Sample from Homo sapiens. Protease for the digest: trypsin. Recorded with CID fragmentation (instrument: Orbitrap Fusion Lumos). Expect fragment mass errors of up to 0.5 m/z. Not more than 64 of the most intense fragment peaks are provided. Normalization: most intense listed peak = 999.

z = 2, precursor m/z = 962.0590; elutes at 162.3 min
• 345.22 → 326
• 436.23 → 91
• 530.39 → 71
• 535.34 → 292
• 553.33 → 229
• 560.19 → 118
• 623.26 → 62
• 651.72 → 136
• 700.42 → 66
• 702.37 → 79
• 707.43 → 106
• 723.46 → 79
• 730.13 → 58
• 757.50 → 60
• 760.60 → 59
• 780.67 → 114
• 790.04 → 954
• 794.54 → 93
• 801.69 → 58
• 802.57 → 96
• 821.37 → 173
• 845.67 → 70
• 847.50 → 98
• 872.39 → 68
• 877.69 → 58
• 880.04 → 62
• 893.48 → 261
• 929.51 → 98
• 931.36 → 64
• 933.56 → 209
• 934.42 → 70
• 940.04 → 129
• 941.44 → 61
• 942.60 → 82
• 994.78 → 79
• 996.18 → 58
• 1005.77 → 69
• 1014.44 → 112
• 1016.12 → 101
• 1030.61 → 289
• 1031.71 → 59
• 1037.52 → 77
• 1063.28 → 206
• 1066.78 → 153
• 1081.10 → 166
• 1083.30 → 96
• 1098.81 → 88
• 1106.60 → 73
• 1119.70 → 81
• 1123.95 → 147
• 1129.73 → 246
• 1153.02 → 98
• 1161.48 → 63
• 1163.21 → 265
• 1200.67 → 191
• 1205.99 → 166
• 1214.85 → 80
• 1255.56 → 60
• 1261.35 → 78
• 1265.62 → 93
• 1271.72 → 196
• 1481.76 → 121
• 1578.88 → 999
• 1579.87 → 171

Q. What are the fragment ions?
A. y15 at 1578.88, y15++ at 790.04, b1 at 345.22, y9 at 1030.61, b7 at 893.48, y10 at 1129.73, y12 at 1271.72, y11 at 1200.67, y15 13C at 1579.87, y14 at 1481.76, y8 at 929.51, b11 at 1265.62, b6 at 794.54, b5 at 723.46, y4 at 530.39, y6 at 757.50, y9 13C at 1031.71

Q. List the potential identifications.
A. (tmt)-DPPLAAVTTAVQELLR
Conf.: very strong, 99%

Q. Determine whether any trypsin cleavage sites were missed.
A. None were missed.